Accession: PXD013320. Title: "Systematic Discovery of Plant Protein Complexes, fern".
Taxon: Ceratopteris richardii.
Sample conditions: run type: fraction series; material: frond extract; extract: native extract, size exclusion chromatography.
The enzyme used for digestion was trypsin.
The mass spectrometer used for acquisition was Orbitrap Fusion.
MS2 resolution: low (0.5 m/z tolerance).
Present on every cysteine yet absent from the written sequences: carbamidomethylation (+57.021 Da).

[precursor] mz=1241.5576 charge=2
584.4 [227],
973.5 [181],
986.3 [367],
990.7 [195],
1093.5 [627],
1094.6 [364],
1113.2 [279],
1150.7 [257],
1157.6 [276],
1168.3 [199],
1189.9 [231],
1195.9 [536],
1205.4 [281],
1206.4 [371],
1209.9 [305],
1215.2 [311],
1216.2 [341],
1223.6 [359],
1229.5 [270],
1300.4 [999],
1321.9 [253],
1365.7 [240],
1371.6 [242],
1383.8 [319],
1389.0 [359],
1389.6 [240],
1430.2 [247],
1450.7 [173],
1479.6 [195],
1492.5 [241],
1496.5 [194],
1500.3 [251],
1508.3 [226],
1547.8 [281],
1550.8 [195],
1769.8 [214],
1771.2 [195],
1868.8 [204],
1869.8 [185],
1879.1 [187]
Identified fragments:
y8 986.3
y15 1769.8
y16 1868.8
b13 1383.8
b14 1496.5
y21-H2O^2 1168.3
b9-H2O 973.5
b13-H2O 1365.7
b14-NH3 1479.6
y16 iso1 1869.8
Assignment: ENGSIIVYDSAYAIYM(ox)SDDSPR (60%)